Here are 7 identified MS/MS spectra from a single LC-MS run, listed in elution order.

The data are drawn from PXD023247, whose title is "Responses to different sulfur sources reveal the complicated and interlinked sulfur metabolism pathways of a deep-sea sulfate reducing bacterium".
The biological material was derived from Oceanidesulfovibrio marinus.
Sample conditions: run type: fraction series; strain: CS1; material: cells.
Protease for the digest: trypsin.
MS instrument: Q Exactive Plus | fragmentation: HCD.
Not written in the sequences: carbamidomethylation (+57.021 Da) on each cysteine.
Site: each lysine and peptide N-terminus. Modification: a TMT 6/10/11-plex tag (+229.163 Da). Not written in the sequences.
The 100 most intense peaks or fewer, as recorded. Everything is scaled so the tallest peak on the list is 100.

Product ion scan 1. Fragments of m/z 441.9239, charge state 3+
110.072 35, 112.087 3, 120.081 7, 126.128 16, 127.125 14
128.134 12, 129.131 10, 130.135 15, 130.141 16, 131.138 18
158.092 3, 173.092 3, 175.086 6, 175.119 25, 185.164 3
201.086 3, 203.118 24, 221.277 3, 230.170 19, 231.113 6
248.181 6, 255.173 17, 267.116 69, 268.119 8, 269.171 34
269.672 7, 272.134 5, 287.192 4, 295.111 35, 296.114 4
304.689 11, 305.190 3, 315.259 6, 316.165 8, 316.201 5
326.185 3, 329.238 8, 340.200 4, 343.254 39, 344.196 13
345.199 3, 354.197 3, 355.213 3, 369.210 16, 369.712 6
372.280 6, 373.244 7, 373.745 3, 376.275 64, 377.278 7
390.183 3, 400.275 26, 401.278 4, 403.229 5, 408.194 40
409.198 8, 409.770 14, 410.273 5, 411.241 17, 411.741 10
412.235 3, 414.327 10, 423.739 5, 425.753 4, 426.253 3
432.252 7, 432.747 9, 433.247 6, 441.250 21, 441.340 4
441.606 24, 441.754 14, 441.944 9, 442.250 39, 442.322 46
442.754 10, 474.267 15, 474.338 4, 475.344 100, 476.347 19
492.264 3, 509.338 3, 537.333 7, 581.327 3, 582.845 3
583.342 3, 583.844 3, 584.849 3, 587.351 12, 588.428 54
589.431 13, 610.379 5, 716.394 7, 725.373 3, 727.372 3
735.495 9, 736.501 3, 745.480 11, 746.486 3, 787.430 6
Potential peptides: {"GLHAELAIDR": "99%"}
What each peak is: 175.119 y1 +R, 403.229 y3 +ID, 474.267 y4 +A, 587.351 y5 +L, 716.394 y6 +E, 787.430 y7 +A, 287.192 b1 +G, 400.275 b2 +L, 537.333 b3 +H, 269.171 b3++, 304.689 b4++ +A, 369.210 b5++ +E, 425.753 b6++ +L, 158.092 y1-NH3, 272.134 y2-H2O, 372.280 a2, 509.338 a3, 110.072 imm H, 112.087 imm R-NH3, 230.170 tag ion, 126.128 reporter, 127.125 reporter, 128.134 reporter, 129.131 reporter, 130.135 reporter, 130.141 reporter, 131.138 reporter, 269.672 b3++ isotope, 305.190 b4++ isotope, 369.712 b5++ isotope, 401.278 b2 isotope, 426.253 b6++ isotope

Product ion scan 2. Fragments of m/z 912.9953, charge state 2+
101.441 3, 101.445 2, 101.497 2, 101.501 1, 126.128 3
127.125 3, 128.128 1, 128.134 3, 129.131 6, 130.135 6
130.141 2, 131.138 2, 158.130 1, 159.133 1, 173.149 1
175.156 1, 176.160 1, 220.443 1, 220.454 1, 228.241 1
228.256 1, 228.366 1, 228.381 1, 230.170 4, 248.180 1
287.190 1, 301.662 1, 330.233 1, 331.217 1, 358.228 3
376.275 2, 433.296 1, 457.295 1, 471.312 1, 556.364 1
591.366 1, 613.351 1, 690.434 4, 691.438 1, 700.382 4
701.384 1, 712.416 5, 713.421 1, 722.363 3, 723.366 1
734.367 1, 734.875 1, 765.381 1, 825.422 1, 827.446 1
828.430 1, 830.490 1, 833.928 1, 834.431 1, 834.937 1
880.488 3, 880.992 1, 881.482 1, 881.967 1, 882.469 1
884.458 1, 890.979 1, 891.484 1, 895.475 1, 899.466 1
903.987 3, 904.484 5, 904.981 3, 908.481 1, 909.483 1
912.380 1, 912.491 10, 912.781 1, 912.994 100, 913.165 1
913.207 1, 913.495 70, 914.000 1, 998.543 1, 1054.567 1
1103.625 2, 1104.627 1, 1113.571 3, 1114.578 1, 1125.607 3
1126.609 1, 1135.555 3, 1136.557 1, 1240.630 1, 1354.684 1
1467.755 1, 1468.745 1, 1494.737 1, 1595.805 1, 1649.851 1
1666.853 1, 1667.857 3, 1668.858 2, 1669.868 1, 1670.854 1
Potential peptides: {"QINDAGGIDVGGTK with a sodium ion in place of a proton (+21.982 Da); the site is not settled": "90%"}
What each peak is: 376.275 y1 +K, 591.366 y4 +GGT, 690.434 y5 +V, 827.446 y6 +D(na), 1054.567 y9 +GGI, 1125.607 y10 +A, 1240.630 y11 +D, 1354.684 y12 +N, 1467.755 y13 +I, 358.228 b1 +Q, 471.312 b2 +I, 700.382 b4 +ND, 828.430 b6 +AG, 998.543 b8 +GI, 1135.555 b9 +D(na), 330.233 a1, 903.987 p-H2O++, 904.484 p-NH3++, 912.994 p++, 230.170 tag ion, 126.128 reporter, 127.125 reporter, 128.128 reporter, 128.134 reporter, 129.131 reporter, 130.135 reporter, 130.141 reporter, 131.138 reporter, 691.438 y5 isotope, 701.384 b4 isotope, 904.981 p-NH3++ isotope, 913.495 p++ isotope, 914.000 p++ 2nd isotope, 1126.609 y10 isotope, 1136.557 b9 isotope

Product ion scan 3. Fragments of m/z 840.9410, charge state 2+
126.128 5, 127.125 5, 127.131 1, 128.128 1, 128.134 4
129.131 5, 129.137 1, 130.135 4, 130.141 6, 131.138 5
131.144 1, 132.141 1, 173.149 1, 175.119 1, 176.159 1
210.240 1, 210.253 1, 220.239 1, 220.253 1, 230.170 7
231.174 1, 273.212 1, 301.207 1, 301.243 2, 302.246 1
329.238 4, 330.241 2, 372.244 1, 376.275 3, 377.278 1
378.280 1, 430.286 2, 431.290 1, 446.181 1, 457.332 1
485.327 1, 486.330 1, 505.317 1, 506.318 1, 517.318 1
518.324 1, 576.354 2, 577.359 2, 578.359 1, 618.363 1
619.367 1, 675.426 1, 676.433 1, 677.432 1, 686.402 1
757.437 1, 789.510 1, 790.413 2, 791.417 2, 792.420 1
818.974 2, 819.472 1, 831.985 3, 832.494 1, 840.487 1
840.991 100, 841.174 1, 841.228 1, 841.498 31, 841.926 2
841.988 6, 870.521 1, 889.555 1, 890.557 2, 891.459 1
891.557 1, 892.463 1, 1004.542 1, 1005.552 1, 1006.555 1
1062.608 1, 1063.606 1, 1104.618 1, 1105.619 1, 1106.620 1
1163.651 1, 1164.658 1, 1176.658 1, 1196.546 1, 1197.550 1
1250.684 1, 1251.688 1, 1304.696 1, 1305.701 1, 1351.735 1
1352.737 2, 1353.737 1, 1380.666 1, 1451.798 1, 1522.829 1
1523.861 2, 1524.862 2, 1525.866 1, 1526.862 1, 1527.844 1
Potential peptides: {"AAISNAIYNACGAR": "90%"}
What each peak is: 175.119 y1 +R, 1196.546 y11, 1380.666 y13 +AI, 301.207 b1 +A, 372.244 b2 +A, 485.327 b3 +I, 686.402 b5 +SN, 757.437 b6 +A, 870.521 b7 +I, 446.181 y4-NH3, 273.212 a1, 457.332 a3, 230.170 tag ion, 126.128 reporter, 127.125 reporter, 127.131 reporter, 128.128 reporter, 128.134 reporter, 129.131 reporter, 129.137 reporter, 130.135 reporter, 130.141 reporter, 131.138 reporter, 131.144 reporter, 132.141 reporter isotope, 231.174 tag ion isotope, 486.330 b3 isotope, 1197.550 y11 isotope

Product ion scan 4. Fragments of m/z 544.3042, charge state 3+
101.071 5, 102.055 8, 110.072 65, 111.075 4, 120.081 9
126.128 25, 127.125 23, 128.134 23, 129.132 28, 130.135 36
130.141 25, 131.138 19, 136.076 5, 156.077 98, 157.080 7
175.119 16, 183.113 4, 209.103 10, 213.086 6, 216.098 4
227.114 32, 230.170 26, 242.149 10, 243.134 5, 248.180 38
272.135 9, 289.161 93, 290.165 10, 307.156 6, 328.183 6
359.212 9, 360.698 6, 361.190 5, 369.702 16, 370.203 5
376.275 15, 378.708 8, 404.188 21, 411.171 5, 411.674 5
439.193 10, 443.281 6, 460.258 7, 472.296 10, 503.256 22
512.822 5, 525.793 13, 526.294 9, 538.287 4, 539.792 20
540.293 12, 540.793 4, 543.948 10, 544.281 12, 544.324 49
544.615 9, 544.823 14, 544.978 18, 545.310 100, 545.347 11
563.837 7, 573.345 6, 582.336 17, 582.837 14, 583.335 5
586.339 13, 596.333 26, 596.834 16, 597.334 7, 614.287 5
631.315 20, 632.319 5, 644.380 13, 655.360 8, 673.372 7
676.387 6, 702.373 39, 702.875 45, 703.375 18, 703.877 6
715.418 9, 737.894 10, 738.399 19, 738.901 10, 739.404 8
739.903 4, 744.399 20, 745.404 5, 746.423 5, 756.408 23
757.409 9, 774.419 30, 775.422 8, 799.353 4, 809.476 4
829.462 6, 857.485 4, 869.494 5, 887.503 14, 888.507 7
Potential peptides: {"EINSTIIQVN(deam)NR": "99%"}
What each peak is: 175.119 y1 +R, 289.161 y2 +N, 404.188 y3 +N(deam), 503.256 y4 +V, 631.315 y5 +Q, 744.399 y6 +I, 857.485 y7 +I, 359.212 b1 +E, 472.296 b2 +I, 586.339 b3 +N, 673.372 b4 +S, 774.419 b5 +T, 887.503 b6 +I, 272.135 y2-NH3, 614.287 y5-NH3, 655.360 b4-H2O, 756.408 b5-H2O, 869.494 b6-H2O, 746.423 a5, 101.071 imm Q, 102.055 imm E, 230.170 tag ion, 126.128 reporter, 127.125 reporter, 128.134 reporter, 129.132 reporter, 130.135 reporter, 130.141 reporter, 131.138 reporter, 290.165 y2 isotope, 632.319 y5 isotope, 745.404 y6 isotope, 757.409 b5-H2O isotope, 775.422 b5 isotope, 888.507 b6 isotope

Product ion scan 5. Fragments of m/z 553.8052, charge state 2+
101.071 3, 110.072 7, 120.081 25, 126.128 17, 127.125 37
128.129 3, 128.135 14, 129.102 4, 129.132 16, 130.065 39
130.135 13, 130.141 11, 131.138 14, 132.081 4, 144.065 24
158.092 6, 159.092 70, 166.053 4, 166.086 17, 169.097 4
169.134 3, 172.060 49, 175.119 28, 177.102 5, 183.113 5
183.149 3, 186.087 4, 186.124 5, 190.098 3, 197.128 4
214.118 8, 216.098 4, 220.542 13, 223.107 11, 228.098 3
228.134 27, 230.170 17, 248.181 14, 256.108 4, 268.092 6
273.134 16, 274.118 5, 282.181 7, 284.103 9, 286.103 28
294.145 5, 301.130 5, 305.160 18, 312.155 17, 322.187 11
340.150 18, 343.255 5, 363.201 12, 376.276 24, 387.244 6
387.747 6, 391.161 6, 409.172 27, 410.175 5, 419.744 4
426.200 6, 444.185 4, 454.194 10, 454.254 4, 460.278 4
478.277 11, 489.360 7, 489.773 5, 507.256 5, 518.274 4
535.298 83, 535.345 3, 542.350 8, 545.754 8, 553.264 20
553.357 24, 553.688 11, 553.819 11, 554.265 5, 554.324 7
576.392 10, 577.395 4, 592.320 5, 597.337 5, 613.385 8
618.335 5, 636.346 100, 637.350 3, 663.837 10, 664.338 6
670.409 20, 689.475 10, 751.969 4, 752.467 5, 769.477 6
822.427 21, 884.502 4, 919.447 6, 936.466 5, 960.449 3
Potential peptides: {"IQAAGVDGF": "90%"}
What each peak is: 166.086 y1 +F, 223.107 y2 +G, 343.255 b1 +I, 542.350 b3 +QA, 613.385 b4 +A, 670.409 b5 +G, 769.477 b6 +V, 884.502 b7 +D, 101.071 imm Q, 120.081 imm F, 230.170 tag ion, 126.128 reporter, 127.125 reporter, 128.129 reporter, 128.135 reporter, 129.132 reporter, 130.135 reporter, 130.141 reporter, 131.138 reporter

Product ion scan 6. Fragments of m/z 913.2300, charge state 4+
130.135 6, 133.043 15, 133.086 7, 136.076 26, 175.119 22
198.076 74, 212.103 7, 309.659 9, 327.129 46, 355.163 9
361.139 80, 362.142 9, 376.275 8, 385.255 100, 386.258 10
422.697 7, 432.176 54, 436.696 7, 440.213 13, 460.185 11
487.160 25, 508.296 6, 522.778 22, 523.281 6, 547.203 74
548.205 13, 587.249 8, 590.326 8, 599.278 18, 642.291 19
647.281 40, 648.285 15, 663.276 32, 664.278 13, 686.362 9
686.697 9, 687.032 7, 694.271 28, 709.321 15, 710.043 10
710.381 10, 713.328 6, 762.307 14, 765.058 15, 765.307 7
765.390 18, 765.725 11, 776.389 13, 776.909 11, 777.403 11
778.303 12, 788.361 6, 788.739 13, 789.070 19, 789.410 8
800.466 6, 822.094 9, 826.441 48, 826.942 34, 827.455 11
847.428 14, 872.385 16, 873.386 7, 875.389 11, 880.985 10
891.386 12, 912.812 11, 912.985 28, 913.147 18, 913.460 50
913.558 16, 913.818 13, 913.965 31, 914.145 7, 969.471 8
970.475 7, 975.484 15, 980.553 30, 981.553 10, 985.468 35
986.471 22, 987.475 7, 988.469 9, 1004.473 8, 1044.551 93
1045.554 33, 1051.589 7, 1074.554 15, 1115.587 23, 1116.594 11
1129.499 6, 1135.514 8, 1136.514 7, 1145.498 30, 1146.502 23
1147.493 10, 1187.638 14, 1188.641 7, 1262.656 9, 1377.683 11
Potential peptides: {"DIIHAIAAHHEDVPPQTAM(ox)AVLVQAADSLSGAR": "90%"}
What each peak is: 175.119 y1 +R, 590.326 y6, 776.389 y8 +AD, 847.428 y9 +A, 975.484 y10 +Q, 1074.554 y11 +V, 1187.638 y12 +L, 776.909 b12++, 826.441 b13++ +V, 765.058 b19+++, 788.739 b20+++ +A, 130.135 reporter, 765.390 b19+++ isotope, 765.725 b19+++ 2nd isotope, 789.070 b20+++ isotope, 789.410 b20+++ 2nd isotope, 826.942 b13++ isotope, 1188.641 y12 isotope

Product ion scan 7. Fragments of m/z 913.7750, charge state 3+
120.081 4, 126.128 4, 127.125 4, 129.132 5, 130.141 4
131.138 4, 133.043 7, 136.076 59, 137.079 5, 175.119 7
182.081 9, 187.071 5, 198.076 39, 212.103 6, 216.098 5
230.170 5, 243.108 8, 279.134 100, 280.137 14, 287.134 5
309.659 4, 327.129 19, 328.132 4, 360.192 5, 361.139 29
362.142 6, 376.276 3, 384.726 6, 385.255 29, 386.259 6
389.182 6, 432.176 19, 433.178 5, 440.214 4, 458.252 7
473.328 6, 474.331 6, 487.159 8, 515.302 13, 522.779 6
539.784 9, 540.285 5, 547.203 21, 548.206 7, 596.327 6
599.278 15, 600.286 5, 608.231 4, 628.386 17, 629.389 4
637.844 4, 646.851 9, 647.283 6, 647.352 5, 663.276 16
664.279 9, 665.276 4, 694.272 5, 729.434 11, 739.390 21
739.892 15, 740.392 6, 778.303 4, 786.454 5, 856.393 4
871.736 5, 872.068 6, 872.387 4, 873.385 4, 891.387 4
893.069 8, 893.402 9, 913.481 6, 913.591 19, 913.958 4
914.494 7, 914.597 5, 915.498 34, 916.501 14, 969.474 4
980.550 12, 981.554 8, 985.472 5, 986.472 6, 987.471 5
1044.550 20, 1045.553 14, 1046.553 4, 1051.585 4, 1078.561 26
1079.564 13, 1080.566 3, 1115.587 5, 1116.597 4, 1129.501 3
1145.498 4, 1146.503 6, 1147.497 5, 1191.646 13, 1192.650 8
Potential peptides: {"DAVLTGEYITNAGTAFDSYNQPY": "99%"}
What each peak is: 182.081 y1 +Y, 279.134 y2 +P, 515.302 b3 +DAV, 628.386 b4 +L, 729.434 b5 +T, 786.454 b6 +G, 915.498 b7 +E, 1078.561 b8 +Y, 1191.646 b9 +I, 389.182 y3-H2O, 243.108 internal NAG, 287.134 internal TNA, 120.081 imm F, 136.076 imm Y, 230.170 tag ion, 126.128 reporter, 127.125 reporter, 129.132 reporter, 130.141 reporter, 131.138 reporter, 137.079 imm Y isotope, 280.137 y2 isotope, 629.389 b4 isotope, 916.501 b7 isotope, 1079.564 b8 isotope, 1080.566 b8 2nd isotope, 1192.650 b9 isotope